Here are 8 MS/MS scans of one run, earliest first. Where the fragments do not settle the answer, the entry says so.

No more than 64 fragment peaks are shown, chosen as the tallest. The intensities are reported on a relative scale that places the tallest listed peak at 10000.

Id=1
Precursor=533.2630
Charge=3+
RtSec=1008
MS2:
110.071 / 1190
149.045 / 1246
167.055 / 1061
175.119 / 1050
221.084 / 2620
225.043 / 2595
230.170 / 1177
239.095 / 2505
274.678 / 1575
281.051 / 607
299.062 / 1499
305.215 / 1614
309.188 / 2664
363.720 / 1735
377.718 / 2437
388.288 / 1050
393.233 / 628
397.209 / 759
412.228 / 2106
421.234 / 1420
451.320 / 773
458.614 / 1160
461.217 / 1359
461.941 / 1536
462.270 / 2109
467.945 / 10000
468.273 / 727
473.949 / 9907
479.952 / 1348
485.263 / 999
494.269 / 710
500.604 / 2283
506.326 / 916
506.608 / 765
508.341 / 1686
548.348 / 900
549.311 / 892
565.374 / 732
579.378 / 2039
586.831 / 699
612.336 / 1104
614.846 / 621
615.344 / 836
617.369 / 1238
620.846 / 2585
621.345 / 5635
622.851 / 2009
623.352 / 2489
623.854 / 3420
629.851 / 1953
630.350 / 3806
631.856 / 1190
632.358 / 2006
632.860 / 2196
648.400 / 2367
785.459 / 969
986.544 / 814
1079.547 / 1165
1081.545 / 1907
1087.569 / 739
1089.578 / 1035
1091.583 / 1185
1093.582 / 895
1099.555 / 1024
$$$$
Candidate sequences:
  (tmtpro)-SRS(ph)HS(ph)AGK(tmtpro) | very strong, 98%
Monoisotopic mass: 1596.7672 Da
Mass error: +0.0 ppm
Species: Homo sapiens
Precursor neutral mass: 1596.767 Da
Fragment annotation: 110.071 = H immonium, 274.678 = b2++, 305.215 = tag ion, 309.188 = b3-H3PO4++, 377.718 = b4-H3PO4++, 393.233 = y5-H3PO4++, 451.320 = y1, 461.217 = b5-H3PO4++, 500.604 = prec-H3PO4+++, 508.341 = y2, 548.348 = b2, 579.378 = y3, 617.369 = b3-H3PO4, 648.400 = y4-H3PO4, 785.459 = y5-H3PO4

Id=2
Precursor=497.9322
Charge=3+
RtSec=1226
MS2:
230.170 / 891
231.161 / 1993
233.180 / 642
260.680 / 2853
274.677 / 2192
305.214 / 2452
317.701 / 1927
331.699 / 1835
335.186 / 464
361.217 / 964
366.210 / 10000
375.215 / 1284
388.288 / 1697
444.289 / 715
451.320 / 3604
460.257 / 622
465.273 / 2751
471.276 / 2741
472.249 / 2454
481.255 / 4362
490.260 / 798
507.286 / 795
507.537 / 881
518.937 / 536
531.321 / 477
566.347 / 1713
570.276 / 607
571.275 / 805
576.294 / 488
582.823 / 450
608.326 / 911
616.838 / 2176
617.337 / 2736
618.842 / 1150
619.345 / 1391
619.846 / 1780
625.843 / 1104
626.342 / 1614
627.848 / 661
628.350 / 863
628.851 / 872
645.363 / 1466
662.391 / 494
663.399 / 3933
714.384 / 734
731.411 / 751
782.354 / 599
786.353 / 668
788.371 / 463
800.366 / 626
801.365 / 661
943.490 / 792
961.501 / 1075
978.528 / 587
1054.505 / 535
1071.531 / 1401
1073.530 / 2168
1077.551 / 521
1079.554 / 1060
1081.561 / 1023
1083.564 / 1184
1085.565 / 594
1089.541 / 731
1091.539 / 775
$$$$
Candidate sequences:
  (tmtpro)-RSNS(ph)PDK(tmtpro) | very strong, 99%
Monoisotopic mass: 1490.7740 Da
Mass error: +0.5 ppm
Species: Homo sapiens
Precursor neutral mass: 1490.775 Da
Fragment annotation: 231.161 = b1++, 274.677 = b2++, 305.214 = tag ion, 331.699 = b3++, 366.210 = b4-H3PO4++, 451.320 = y1, 465.273 = prec-H3PO4+++, 472.249 = b6-H3PO4++, 531.321 = b2-NH3, 566.347 = y2, 645.363 = b3-NH3, 662.391 = b3, 663.399 = y3, 731.411 = b4-H3PO4, 943.490 = b6-H3PO4

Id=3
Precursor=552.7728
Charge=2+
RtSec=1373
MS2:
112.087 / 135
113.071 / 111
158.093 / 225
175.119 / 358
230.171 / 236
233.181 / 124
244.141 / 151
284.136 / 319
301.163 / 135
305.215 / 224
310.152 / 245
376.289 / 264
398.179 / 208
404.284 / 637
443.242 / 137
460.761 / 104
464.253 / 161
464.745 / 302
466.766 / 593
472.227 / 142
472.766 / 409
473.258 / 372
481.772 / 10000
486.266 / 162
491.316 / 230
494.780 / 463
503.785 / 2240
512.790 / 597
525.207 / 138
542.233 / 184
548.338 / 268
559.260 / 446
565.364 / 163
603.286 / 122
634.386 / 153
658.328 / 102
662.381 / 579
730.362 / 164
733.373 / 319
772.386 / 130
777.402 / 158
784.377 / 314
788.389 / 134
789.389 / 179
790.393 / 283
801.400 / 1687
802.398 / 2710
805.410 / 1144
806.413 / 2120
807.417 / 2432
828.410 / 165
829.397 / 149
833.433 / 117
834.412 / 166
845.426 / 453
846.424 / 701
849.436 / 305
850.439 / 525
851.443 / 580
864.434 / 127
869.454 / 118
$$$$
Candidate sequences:
  (tmtpro)-VSGNTS(ph)R | strong, 85%
  (tmtpro)-VSGNT(ph)SR | very weak, 5%
Same sequence; the site is what is uncertain.
Monoisotopic mass: 1103.5297 Da
Mass error: +1.2 ppm
Species: Homo sapiens
Precursor neutral mass: 1103.531 Da
Fragment annotation for the first candidate: 112.087 = R-NH3 immonium, 158.093 = y1-NH3, 175.119 = y1, 244.141 = y2-H3PO4, 305.215 = tag ion, 376.289 = a1, 404.284 = b1, 491.316 = b2, 503.785 = prec-H3PO4++, 548.338 = b3, 603.286 = y6-H3PO4, 634.386 = a4, 662.381 = b4

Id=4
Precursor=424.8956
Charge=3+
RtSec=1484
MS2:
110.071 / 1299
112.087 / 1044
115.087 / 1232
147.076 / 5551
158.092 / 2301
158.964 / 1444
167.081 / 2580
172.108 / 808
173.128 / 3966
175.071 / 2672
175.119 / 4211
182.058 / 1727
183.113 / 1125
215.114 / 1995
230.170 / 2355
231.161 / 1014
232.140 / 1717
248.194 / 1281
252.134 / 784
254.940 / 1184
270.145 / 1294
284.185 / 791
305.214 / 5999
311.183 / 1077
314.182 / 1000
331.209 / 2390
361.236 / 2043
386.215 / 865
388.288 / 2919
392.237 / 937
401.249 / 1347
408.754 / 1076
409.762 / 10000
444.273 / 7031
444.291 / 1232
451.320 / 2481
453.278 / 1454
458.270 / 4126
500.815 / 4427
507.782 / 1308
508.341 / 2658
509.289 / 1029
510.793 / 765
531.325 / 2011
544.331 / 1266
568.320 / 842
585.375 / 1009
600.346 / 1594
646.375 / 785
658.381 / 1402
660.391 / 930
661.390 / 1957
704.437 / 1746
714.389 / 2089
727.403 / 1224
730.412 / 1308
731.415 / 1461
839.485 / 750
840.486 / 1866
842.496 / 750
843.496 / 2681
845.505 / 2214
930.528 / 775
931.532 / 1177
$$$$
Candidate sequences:
  (tmtpro)-RNS(ph)SIVGR | strong, 90%
  (tmtpro)-RNSS(ph)IVGR | very weak, 10%
Same sequence; the site is what is uncertain.
Monoisotopic mass: 1271.6672 Da
Mass error: -1.7 ppm
Species: Homo sapiens
Precursor neutral mass: 1271.665 Da
Fragment annotation for the first candidate: 112.087 = R-NH3 immonium, 158.092 = y1-NH3, 175.119 = y1, 215.114 = y2-NH3, 231.161 = b1++, 232.140 = y2, 305.214 = tag ion, 314.182 = y3-NH3, 331.209 = y3, 392.237 = prec-H3PO4+++, 444.291 = y4, 531.325 = y5, 600.346 = y6-H3PO4, 714.389 = y7-H3PO4, 731.415 = b4-H3PO4

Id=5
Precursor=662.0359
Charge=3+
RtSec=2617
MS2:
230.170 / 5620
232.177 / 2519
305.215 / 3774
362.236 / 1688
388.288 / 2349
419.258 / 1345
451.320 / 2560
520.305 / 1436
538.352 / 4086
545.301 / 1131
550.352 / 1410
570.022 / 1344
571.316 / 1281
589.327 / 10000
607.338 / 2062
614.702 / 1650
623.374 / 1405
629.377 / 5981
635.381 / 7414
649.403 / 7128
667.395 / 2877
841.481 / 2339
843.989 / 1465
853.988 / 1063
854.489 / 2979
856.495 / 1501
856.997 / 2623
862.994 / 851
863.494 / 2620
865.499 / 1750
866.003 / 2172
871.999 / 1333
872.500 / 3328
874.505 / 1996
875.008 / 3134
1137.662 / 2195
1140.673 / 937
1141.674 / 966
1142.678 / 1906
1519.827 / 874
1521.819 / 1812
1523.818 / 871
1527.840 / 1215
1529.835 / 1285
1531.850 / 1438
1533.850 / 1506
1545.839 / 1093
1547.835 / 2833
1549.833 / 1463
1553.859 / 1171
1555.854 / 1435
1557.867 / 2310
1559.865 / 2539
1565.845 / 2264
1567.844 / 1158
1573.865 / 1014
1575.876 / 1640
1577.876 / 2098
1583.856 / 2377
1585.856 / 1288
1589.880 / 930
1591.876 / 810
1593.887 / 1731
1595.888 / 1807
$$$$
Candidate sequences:
  (tmtpro)-GGTS(ph)PTK(tmtpro)ESK(tmtpro) | strong, 95%
  (tmtpro)-GGTSPT(ph)K(tmtpro)ESK(tmtpro) | very weak, 5%
Same sequence; the site is what is uncertain.
Monoisotopic mass: 1983.0860 Da
Mass error: -0.0 ppm
Species: Homo sapiens
Precursor neutral mass: 1983.086 Da
Fragment annotation for the first candidate: 305.215 = tag ion, 362.236 = b1, 419.258 = b2, 451.320 = y1, 520.305 = b3, 538.352 = y2, 550.352 = y4++, 589.327 = b4-H3PO4, 629.377 = prec-H3PO4+++, 649.403 = y6++, 667.395 = y3, 1547.835 = y8-H2O, 1565.845 = y8

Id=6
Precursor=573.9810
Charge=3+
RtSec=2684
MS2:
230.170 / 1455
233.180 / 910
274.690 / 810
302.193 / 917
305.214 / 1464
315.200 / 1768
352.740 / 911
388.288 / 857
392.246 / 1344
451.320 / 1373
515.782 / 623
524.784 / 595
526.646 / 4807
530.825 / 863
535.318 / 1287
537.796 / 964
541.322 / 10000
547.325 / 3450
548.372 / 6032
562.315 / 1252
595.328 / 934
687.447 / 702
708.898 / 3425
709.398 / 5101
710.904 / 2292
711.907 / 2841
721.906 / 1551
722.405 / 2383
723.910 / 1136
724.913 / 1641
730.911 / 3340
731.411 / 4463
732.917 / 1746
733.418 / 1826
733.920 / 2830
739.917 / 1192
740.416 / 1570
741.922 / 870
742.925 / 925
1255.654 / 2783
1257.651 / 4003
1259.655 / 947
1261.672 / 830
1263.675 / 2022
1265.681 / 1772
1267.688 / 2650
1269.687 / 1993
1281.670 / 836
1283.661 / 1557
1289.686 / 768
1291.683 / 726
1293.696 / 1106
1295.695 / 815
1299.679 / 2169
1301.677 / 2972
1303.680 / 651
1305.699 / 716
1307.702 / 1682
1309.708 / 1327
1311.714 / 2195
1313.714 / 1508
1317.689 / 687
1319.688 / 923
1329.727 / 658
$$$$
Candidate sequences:
  (tmtpro)-STS(ph)LNERPK(tmtpro) | weak, 55%
  (tmtpro)-ST(ph)SLNERPK(tmtpro) | weak, 40%
Same sequence; the site is what is uncertain.
Species: Homo sapiens
Precursor neutral mass: 1718.921 Da
Fragment annotation for the first candidate: 274.690 = y2++, 305.214 = tag ion, 352.740 = y3++, 392.246 = b1, 451.320 = y1, 530.825 = y6++, 537.796 = b7-H3PO4++, 541.322 = prec-H3PO4+++, 548.372 = y2, 562.315 = b3-H3PO4, 687.447 = y3-NH3

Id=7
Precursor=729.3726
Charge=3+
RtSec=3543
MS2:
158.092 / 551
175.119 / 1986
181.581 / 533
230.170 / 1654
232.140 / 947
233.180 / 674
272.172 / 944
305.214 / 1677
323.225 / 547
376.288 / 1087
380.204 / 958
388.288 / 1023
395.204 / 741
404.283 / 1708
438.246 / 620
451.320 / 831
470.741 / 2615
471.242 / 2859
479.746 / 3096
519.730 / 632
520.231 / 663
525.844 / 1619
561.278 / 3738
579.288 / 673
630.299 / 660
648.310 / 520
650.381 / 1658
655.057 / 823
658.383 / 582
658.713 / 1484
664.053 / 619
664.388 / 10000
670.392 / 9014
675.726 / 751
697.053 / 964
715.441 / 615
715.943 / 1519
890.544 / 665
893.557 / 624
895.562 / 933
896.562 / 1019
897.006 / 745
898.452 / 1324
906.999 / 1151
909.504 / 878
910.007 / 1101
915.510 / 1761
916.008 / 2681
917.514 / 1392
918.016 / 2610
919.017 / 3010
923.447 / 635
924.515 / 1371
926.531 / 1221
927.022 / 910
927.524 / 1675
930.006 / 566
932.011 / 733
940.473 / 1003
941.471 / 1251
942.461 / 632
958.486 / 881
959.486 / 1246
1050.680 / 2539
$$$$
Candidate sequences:
  (tmtpro)-VK(tmtpro)VDGPRS(ph)PS(ph)YGR | very strong, 99%
Monoisotopic mass: 2185.0943 Da
Mass error: +0.8 ppm
Species: Homo sapiens
Precursor neutral mass: 2185.096 Da
Fragment annotation: 158.092 = y1-NH3, 175.119 = y1, 232.140 = y2, 305.214 = tag ion, 376.288 = a1, 395.204 = y3, 404.283 = b1, 519.730 = y9-H3PO4++, 520.231 = y9-H3PO4++ M+1, 525.844 = b4++, 561.278 = y5-H3PO4, 715.441 = b8-H3PO4++, 1050.680 = b4

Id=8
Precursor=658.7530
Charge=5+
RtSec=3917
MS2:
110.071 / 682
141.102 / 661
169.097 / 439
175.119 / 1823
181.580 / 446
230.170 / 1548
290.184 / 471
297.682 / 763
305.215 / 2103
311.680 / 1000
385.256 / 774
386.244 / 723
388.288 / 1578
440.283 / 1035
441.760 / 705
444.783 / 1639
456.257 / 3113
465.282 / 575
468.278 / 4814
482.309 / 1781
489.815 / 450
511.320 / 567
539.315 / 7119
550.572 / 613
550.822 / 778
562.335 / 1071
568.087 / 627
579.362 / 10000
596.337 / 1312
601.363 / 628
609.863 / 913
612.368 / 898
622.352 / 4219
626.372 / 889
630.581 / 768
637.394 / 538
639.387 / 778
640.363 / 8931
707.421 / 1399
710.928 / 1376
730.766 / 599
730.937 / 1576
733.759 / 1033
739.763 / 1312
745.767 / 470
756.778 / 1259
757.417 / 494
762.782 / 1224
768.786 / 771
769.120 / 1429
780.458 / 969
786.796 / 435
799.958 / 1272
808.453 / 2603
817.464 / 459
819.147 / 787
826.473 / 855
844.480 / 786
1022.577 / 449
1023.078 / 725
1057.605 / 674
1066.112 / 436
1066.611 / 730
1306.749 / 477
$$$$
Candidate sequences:
  (tmtpro)-YATPAPS(ph)AK(tmtpro)SS(ph)PSK(tmtpro)HQPPPIR | weak, 55%
  (tmtpro)-YATPAPSAK(tmtpro)S(ph)S(ph)PSK(tmtpro)HQPPPIR | very weak, 30%
  (tmtpro)-YATPAPS(ph)AK(tmtpro)S(ph)SPSK(tmtpro)HQPPPIR | very weak, 10%
Same sequence; the site is what is uncertain.
Species: Homo sapiens
Precursor neutral mass: 3288.729 Da
Fragment annotation for the first candidate: 110.071 = H immonium, 141.102 = internal PA-CO, 169.097 = internal PA, 175.119 = y1, 290.184 = y5++, 305.215 = tag ion, 385.256 = y3, 440.283 = a1, 465.282 = y4-NH3, 468.278 = b1, 482.309 = y4, 511.320 = a2, 539.315 = b2, 562.335 = y5-NH3, 579.362 = y5, 612.368 = a3, 622.352 = b3-H2O, 640.363 = b3, 707.421 = y6, 730.937 = y10++, 780.458 = a5, 808.453 = b5, 844.480 = y7

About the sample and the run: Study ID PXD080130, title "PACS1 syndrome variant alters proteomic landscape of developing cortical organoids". Species sampled: Homo sapiens. Conditions of this sample: material: cortical organoids. Cleavage enzyme: trypsin. These are HCD spectra acquired on Orbitrap Fusion Lumos.